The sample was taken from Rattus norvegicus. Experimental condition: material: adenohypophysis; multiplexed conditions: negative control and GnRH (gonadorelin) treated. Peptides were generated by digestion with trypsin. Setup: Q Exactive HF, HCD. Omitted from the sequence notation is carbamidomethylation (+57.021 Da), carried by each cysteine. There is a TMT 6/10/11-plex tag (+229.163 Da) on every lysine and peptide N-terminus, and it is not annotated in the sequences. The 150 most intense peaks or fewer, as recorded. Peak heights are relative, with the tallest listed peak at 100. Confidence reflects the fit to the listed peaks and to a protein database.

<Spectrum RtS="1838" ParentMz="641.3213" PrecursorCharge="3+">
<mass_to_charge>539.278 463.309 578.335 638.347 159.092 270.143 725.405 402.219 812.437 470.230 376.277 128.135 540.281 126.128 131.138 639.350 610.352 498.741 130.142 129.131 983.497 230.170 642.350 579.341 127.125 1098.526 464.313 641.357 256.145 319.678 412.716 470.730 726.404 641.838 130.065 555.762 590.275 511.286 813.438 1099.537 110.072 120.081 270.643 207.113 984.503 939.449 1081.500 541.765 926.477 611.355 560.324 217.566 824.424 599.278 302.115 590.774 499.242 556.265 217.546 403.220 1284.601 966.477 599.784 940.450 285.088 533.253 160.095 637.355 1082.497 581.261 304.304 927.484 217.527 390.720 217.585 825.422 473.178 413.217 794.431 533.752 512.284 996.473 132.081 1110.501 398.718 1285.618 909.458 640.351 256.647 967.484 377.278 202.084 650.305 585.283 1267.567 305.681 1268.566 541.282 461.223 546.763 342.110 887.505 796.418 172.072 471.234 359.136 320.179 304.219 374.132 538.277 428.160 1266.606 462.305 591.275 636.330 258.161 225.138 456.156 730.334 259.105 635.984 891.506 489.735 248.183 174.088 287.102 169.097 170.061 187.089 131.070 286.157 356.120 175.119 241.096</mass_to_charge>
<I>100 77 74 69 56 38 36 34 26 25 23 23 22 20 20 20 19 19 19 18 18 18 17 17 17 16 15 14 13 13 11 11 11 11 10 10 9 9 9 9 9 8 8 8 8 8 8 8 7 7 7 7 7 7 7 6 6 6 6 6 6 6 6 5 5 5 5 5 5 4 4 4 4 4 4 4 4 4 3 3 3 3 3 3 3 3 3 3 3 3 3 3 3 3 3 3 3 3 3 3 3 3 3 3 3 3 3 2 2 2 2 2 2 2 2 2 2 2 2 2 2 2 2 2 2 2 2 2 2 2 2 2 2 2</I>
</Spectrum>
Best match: GDHVWDGNSFDSK
Assignment confidence: high, 99%
Molecular formula: C79[13C]8H126N20[15N]2O27
Calculated monoisotopic mass: 1920.9372 Da
Error: +2.5 ppm
Share of listed intensity explained: 85%
Protein match: Peptidylglycine alpha-amidating monooxygenase (Pam, P14925)
Observed mass: 1920.942 Da
Residues the ladder does not order: G1-D2
Marked peaks:
Imm-H	110.072
Imm-F	120.081
tag reporter	126.128
tag reporter	127.125
tag reporter	128.135
tag reporter	129.131
tag reporter	130.142
tag reporter	131.138
Imm-W	159.092
Imm-W iso1	160.095
internal GN	172.072
internal NS-CO	174.088
internal NS	202.084
whole tag	230.170
internal VW-CO	258.161
internal GNS	259.105
b_3²⁺	270.143
b_3²⁺ iso1	270.643
internal VW	286.157
internal WD	302.115
b_4²⁺	319.678
b_4²⁺ iso1	320.179
internal WDG	359.136
internal DGNS	374.132
y_1	376.277
y_1 iso1	377.278
b_2	402.219
b_2 iso1	403.220
b_5²⁺	412.716
b_5²⁺ iso1	413.217
b_6-H2O²⁺	461.223
y_2	463.309
y_2 iso1	464.313
b_6²⁺	470.230
b_6²⁺ iso1	470.730
b_6²⁺ iso2	471.234
internal WDGN	473.178
b_7-H2O²⁺	489.735
b_7²⁺	498.741
b_7²⁺ iso1	499.242
a_3	511.286
a_3 iso1	512.284
b_3	539.278
b_3 iso1	540.281
b_3 iso2	541.282
b_8-H2O²⁺	546.763
b_8²⁺	555.762
b_8²⁺ iso1	556.265
y_3-H2O	560.324
y_3	578.335
y_3 iso1	579.341
b_9-H2O²⁺	590.275
b_9-H2O²⁺ iso1	590.774
b_9-H2O²⁺ iso2	591.275
b_9²⁺	599.278
b_9²⁺ iso1	599.784
a_4	610.352
a_4 iso1	611.355
b_4	638.347
b_4 iso1	639.350
b_4 iso2	640.351
y_4	725.405
y_4 iso1	726.404
b_11²⁺	730.334
y_5-H2O	794.431
y_5	812.437
y_5 iso1	813.438
b_5	824.424
b_5 iso1	825.422
y_6-NH3	909.458
y_6	926.477
y_6 iso1	927.484
b_6	939.449
b_6 iso1	940.450
y_7-NH3	966.477
y_7-NH3 iso1	967.484
y_7	983.497
y_7 iso1	984.503
b_7	996.473
y_8-NH3	1081.500
y_8-NH3 iso1	1082.497
y_8	1098.526
y_8 iso1	1099.537
y_9-H2O	1266.606
y_9-NH3	1267.567
y_9-NH3 iso1	1268.566
y_9	1284.601